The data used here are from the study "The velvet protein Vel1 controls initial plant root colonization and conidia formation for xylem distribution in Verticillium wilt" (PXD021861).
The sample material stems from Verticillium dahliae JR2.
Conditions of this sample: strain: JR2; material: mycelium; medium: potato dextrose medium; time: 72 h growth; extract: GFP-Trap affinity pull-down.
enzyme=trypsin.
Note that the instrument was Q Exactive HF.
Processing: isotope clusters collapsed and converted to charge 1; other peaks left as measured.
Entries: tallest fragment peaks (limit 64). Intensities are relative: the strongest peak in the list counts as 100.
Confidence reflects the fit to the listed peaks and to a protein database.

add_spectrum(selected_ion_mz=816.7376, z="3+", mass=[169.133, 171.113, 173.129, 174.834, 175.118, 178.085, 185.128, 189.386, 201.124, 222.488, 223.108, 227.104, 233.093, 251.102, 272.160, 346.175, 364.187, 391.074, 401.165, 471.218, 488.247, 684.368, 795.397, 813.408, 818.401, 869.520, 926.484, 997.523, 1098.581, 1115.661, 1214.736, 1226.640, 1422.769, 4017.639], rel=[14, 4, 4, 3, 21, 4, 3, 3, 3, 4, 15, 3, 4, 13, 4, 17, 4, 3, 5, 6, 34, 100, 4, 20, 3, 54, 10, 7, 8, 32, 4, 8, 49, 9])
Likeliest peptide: YSIAFFC[+57.0215]HPVGATALEPVPTDR
Probability correct: 99%
Next best: none
Modified residues: carbamidomethylation on C7; Formula: C112H166N28O32S; Error: -1.4 ppm; Bonds covered: 11 of 21; Stretches of unproven order: Y1-S2, A4-H8, P9-V10, G11-A12, P17-V18, P19-D21
Annotation: y1 175.118, y4 488.247, y6 684.368, y7 813.408, y8 926.484, y9 997.523, y10 1098.581, y12 1226.640, y14 1422.769, b2 251.102, b3 364.187, b15^2 818.401, y4-17 471.218, y7-18 795.397, b2-18 233.093, b3-18 346.175, a2 223.108, SI-28 internal 173.129, IA internal 185.128, SI internal 201.124, EP internal 227.104, SIA internal 272.160